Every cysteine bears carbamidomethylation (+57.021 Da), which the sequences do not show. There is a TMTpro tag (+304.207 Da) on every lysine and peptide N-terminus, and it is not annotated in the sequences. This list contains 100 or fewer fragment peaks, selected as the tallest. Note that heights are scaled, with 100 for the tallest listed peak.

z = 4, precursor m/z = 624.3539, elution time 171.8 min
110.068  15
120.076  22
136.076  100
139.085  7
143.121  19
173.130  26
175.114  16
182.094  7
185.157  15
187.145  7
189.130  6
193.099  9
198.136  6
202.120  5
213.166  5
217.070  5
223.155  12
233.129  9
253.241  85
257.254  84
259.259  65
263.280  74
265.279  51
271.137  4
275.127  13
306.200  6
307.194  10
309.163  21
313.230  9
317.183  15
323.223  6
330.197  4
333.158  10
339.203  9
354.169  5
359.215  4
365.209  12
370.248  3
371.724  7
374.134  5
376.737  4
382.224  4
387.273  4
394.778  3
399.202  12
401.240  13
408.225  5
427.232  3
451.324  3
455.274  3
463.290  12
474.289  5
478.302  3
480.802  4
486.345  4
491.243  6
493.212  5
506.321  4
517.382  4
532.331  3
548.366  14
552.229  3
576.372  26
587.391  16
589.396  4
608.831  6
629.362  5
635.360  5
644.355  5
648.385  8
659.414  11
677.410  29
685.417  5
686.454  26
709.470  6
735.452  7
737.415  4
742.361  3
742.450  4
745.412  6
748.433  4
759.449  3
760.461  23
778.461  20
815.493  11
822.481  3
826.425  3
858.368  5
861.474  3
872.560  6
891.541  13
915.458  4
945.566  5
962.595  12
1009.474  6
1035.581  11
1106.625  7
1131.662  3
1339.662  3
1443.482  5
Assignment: TGLTTLAQAVQAGYEVTVLVR
Confidence: fairly confident, 90%
Other candidates: none in contention
Monoisotopic mass: 2493.4127 Da | Cleavages seen: 13 of 20 | From protein: Flavin reductase (NADPH) (Blvrb, A0A9J7JXS9)
Fragment ions: 136.076: imm. Y, 677.410: b4, 686.454: y6, 576.372: b3, 760.461: b5-H2O, 778.461: b5, 587.391: y5, 548.366: a3, 891.541: b6, 463.290: b2, 962.595: b7, 1035.581: y9, 659.414: b4-H2O, 815.493: y7, 1106.625: y10, 608.831: y11-H2O++, 387.273: y3, 486.345: y4, 370.248: y3-NH3, 427.232: int. QAVQ

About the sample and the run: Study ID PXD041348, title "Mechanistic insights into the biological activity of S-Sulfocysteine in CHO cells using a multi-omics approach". The sample was prepared from Cricetulus griseus. Experimental condition: run type: fraction series; strain: CHO-K1 GS; material: cells; extract: tryptic peptides, high pH reversed-phase fraction; fraction: fraction 2. Digestion enzyme: trypsin. Data acquired on timsTOF Pro.